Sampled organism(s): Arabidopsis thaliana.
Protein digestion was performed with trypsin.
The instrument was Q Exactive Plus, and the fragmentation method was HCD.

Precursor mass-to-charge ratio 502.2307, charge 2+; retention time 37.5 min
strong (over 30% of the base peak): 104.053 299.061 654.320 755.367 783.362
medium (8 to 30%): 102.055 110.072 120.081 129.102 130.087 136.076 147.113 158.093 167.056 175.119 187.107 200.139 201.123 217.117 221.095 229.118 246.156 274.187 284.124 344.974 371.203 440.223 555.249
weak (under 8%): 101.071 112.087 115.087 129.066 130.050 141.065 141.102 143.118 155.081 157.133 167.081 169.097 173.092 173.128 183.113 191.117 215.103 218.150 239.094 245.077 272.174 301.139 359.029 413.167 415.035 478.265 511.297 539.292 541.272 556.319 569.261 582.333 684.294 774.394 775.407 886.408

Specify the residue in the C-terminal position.
Alanine [A].

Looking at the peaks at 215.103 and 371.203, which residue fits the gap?
Difference 156.100, in line with arginine (R) (residue mass 156.101).

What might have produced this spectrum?
VDRPADEMA
Assignment confidence: very likely, 95%
Other possibilities: nothing close

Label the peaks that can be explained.
221.10 -> y(2) +MA; 215.10 -> b(2) +VD; 371.20 -> b(3) +R; 539.29 -> b(5) +PA; 654.32 -> b(6) +D; 783.36 -> b(7) +E; 187.11 -> a(2); 511.30 -> a(5); 755.37 -> a(7); 284.12 -> int PAD; 413.17 -> int PADE; 440.22 -> int DRPA; 102.06 -> Imm-E; 104.05 -> Imm-M; 112.09 -> Imm-R-17